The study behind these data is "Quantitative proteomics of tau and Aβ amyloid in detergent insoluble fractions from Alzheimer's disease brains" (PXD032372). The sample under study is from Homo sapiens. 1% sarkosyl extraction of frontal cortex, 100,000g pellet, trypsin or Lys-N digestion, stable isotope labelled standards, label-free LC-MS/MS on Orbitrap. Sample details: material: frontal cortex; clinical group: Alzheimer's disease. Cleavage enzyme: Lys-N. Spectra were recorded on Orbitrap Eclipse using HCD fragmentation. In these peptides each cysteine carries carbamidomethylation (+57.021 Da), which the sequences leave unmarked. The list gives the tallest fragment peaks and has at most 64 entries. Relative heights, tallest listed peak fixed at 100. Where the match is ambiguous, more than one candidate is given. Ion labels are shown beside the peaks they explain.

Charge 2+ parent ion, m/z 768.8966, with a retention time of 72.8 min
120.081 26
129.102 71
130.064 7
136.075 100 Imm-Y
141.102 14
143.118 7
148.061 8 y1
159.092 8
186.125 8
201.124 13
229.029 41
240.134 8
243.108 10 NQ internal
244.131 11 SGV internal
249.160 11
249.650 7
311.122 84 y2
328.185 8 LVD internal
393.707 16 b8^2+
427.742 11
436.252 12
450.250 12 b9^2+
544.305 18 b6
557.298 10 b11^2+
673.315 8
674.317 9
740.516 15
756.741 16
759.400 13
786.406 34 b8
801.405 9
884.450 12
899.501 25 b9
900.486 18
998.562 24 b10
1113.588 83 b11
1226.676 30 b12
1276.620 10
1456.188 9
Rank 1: KTASGVNQLVDIYE
Match confidence: confident
Other candidates: n/a
PTMs: none | Molecular formula: C67H109N17O24 | Calculated mass: 1535.7831 Da | Precursor error: -2.9 ppm | Share of listed intensity explained: 57% | Protein match: Voltage-dependent calcium channel subunit alpha-2/delta-1 (CACNA2D1, P54289) | Location: 49-62 | Species: Homo sapiens | Observed mass: 1535.779 Da | Residues whose order the peaks leave open: K1-V6, N7-Q8